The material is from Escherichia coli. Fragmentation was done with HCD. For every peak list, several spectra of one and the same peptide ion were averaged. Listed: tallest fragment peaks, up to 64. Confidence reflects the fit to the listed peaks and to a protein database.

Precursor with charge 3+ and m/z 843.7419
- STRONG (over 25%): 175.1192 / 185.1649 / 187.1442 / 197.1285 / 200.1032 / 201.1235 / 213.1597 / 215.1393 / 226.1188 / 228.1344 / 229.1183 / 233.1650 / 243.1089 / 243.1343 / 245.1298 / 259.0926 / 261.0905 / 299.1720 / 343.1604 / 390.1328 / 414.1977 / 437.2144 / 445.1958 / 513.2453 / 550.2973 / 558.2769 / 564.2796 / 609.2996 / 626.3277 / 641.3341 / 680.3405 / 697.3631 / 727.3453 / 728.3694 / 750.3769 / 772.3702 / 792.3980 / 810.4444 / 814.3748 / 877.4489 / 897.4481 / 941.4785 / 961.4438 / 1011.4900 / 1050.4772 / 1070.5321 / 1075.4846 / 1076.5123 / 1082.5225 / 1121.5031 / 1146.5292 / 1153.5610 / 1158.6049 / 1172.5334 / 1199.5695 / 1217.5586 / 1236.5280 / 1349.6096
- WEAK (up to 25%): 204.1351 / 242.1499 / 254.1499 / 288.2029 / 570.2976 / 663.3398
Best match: AQQNAIALMEEIAANFSYEM[Oxidation]IR, very high, 99%
Molecular formula: C109H173N29O36S2
Calculated mass: 2528.2039 Da
Matched intensity: 48%
Bond coverage: 17 of 21
Protein: Glycerol-3-phosphate acyltransferase (plsB, P0A7A7)
Position in protein: 244-265
Marked peaks:
175.1192	y1
288.2029	y2
564.2796	y4
727.3453	y5
814.3748	y6
961.4438	y7
1075.4846	y8
1146.5292	y9
1217.5586	y10
200.1032	b2
513.2453	b5
626.3277	b6
697.3631	b7
810.4444	b8
941.4785	b9
1070.5321	b10
1199.5695	b11
663.3398	y5-64
750.3769	y6-64
897.4481	y7-64
1011.4900	y8-64
1082.5225	y9-64
1153.5610	y10-64
680.3405	b7-17
299.1720	internal-NAI
390.1328	internal-MEE